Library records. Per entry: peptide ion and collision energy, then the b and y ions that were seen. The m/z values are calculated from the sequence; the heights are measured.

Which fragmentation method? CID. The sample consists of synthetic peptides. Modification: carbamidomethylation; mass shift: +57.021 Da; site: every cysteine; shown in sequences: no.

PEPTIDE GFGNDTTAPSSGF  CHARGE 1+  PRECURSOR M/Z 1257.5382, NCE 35
491.188 51 b5
494.225 948 y5
565.262 459 y6
592.236 31 b6
666.309 163 y7
693.284 153 b7
764.321 999 b8
767.357 184 y8
861.374 20 b9
948.406 71 b10
1035.438 357 b11
1053.448 235 y11
1092.459 275 b12
1200.517 61 y12

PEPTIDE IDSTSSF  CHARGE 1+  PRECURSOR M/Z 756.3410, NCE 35
229.118 74 b2
253.118 130 y2
316.150 185 b3
340.150 74 y3
417.198 314 b4
441.198 240 y4
504.230 555 b5
528.230 518 y5
591.262 999 b6
643.257 74 y6

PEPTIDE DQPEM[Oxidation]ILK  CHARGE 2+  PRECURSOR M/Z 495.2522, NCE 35
244.093 320 b2
373.281 90 y3
746.412 999 y6
843.392 30 b7

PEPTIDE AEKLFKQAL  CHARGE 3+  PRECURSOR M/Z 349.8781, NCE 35
132.102 190 y1
201.087 160 b2
203.139 40 y2
295.171 40 b5++
303.684 40 y5++
329.182 280 b3
331.198 20 y3
359.218 20 b6++
360.226 10 y6++
423.248 30 b7++
424.274 549 y7++
442.266 60 b4
459.293 999 y4
488.795 609 y8++
589.334 140 b5
606.361 40 y5
717.429 50 b6
719.445 20 y6

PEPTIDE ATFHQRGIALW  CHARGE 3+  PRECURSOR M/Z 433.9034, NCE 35
205.097 120 y1
318.181 10 y2
422.245 20 y7++
456.246 10 b8++
491.764 90 b9++
548.307 999 b10++
564.309 10 y9++

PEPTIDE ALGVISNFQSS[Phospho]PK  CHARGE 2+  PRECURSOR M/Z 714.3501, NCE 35
242.150 150 b3
244.166 80 y2
341.218 420 b4
387.165 30 y6++
411.164 140 y3
444.187 130 y7++
454.302 320 b5
487.703 50 y8++
498.196 170 y4
541.334 120 b6
544.245 170 y9++
593.779 60 y10++
622.290 190 y11++
626.255 110 y5
655.377 150 b7
678.832 210 y12++
773.323 230 y6
802.446 40 b8
887.366 290 y7
930.504 70 b9
974.398 959 y8
1017.536 50 b10
1087.482 999 y9
1184.535 20 b11
1186.550 40 y10
1243.572 60 y11
1281.588 50 b12